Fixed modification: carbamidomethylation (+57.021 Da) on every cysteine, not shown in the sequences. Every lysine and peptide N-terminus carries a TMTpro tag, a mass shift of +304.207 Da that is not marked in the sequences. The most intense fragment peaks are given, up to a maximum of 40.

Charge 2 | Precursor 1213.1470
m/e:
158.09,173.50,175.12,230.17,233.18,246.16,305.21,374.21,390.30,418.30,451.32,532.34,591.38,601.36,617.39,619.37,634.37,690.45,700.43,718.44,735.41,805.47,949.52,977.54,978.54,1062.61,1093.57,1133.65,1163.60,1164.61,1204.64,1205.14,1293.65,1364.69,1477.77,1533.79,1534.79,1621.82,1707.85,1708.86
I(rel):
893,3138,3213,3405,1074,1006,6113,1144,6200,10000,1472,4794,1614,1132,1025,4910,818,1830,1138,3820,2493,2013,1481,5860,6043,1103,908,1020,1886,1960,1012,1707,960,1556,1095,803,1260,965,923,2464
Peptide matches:
* INSVSSGLAEADLETFLQAR (near certain)
Chemical formula: C99[13C]7H174N26[15N]2O36
Theoretical neutral mass: 2424.2821 Da
Precursor mass error: -1.1 ppm
Bond coverage: 16 of 19
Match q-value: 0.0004
From protein: Citramalyl-CoA lyase, mitochondrial (Clybl, Q5I0K3)
Protein's organism: Rattus norvegicus
Neutral mass: 2424.279 Da
Residues whose order the peaks leave open: A11-D12, L13-E14, F16-L17
Matched peaks:
mz,ion
175.12,y1 +R
246.16,y2 +A
374.21,y3 +Q
634.37,y5 +FL
735.41,y6 +T
977.54,y8 +LE
1163.60,y10 +AD
1533.79,y14
1707.85,y16 +SS
418.30,b1 +I
532.34,b2 +N
619.37,b3 +S
718.44,b4 +V
805.47,b5 +S
949.52,b7 +SG
1062.61,b8 +L
1133.65,b9 +A
158.09,y1-NH3
601.36,b3-H2O
700.43,b4-H2O
390.30,a1
591.38,a3
690.45,a4
1204.64,precursor-NH3 2+
305.21,whole tag
978.54,y8 iso1
1164.61,y10 iso1
1205.14,precursor-NH3 2+ iso1
1534.79,y14 iso1

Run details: The analysed material came from Rattus norvegicus. Sample conditions: material: whole brain. Proteolysis was carried out with trypsin. Instrument: Orbitrap Fusion (fragmentation by HCD).